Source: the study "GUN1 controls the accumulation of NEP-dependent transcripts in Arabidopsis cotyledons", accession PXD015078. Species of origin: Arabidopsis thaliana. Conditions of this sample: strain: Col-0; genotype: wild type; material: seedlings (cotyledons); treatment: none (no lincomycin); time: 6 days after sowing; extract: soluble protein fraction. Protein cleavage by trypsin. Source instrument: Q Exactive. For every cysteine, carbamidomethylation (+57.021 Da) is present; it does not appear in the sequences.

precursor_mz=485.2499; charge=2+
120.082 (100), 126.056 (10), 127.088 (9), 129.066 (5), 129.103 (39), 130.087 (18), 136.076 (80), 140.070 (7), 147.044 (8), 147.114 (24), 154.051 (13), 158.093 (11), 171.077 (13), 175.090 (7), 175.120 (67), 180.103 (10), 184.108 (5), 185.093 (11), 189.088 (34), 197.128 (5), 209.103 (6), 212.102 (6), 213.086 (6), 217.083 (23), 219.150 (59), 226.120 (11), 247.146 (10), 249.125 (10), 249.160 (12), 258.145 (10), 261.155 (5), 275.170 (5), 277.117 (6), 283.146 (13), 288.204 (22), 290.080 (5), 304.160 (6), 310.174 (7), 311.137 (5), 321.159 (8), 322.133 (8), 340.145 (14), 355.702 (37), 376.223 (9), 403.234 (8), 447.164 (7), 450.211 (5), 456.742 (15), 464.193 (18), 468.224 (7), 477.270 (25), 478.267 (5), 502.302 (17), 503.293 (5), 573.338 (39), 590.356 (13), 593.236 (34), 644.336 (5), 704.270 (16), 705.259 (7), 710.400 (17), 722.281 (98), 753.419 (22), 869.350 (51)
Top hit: SEYITTQK
ID confidence: very strong
PTMs: none
Formula: C42H68N10O16
Calculated monoisotopic mass: 968.4815 Da
Mass error: +3.9 ppm
Bonds covered: 6 of 7
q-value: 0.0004
Stretches of unproven order: S1-E2
Peak identities:
y1-18 129.103
y1-17 130.087
imm Y 136.076
y1 147.114
a2 189.088
b2 217.083
y2-17 258.145
y2 275.170
y3 376.223
y4 477.270
y5 590.356
y6 753.419